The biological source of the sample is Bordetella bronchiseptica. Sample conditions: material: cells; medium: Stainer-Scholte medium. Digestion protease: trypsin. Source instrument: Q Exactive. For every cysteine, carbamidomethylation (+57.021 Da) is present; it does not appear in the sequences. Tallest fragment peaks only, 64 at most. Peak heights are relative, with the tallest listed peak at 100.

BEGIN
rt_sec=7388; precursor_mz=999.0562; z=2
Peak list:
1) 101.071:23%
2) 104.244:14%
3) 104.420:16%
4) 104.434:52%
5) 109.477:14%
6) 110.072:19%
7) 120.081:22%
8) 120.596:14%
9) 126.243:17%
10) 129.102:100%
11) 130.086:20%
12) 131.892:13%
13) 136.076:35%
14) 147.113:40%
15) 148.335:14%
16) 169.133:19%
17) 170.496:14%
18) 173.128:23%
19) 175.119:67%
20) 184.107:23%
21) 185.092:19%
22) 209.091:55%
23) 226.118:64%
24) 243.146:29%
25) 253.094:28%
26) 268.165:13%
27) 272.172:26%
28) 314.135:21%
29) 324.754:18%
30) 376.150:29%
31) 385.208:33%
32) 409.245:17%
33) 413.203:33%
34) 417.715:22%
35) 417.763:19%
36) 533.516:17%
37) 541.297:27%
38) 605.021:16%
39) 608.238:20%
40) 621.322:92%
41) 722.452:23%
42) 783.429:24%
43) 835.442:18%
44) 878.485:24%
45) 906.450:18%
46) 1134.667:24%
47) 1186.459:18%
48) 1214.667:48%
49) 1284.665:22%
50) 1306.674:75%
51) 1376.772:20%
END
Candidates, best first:
* NKPSEVKPVALNVPDYVK - 0.90
Mods: none | Elemental formula: C91H149N23O27 | Precursor mass error: -0.7 ppm | Backbone bonds with an ion: 5 of 17 | Source protein: Phosphoenolpyruvate carboxykinase [GTP] (pckG, Q7WJQ9) | Residues: 2-19 | Observed mass: 1996.098 Da
Peak annotations: 147.113 is y1 | 409.245 is y3 | 621.322 is y5 | 1214.667 is y11 | 243.146 is b2 | 783.429 is b7 | 1376.772 is b13 | 129.102 is y1-H2O | 130.086 is y1-NH3 | 226.118 is b2-NH3 | 268.165 is PVA internal | 314.135 is PSE internal | 376.150 is PDY internal | 413.203 is PSEV internal | 541.297 is PSEVK internal | 136.076 is immonium Y